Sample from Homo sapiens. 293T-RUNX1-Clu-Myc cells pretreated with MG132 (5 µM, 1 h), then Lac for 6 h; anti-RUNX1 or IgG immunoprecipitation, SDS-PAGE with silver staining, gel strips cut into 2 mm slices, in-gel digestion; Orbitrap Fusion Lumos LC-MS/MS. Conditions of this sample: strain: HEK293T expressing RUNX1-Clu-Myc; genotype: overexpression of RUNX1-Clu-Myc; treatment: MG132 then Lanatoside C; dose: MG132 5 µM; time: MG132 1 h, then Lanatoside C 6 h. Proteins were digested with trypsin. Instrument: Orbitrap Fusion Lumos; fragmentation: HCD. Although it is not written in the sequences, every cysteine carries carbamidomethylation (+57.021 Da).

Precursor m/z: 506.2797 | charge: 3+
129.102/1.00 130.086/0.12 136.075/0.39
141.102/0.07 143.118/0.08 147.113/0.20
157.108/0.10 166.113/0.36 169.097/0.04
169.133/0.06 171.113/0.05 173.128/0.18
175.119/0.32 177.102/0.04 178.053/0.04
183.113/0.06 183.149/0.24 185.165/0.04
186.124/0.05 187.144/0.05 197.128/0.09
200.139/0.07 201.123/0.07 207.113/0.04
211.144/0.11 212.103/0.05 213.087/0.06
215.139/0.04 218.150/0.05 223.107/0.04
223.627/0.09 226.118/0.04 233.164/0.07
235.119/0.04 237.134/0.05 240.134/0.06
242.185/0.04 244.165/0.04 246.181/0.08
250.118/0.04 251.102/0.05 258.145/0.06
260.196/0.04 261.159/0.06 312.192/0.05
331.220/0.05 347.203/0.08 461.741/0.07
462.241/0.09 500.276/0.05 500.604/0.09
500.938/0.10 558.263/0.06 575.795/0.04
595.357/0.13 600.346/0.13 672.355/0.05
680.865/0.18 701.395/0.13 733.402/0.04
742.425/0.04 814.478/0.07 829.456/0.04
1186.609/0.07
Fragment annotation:
- y_1, 175.119
- y_2, 331.220
- y_2(2+), 166.113
- y_3(2+), 223.627
- y_7(2+), 461.741
- y_9(2+), 575.795
- y_11(2+), 680.865
- b_5, 595.357
- b_6, 742.425
- b_7, 829.456
- b_10, 1186.609
- y_1-H2O, 157.108
- y_4-NH3, 558.263
- y_11-NH3(2+), 672.355
- b_2-NH3, 237.134
- prec-H2O(3+), 500.276
- prec-NH3(3+), 500.604
- prec-NH3(3+) isotope, 500.938
Best hit: RPIVEFSLEDRR
Certainty: very high
Formula: C66H109N21O20
Calculated monoisotopic mass: 1515.8158 Da
Precursor error: +1.0 ppm
Bond coverage: 8 of 11
Organism: Homo sapiens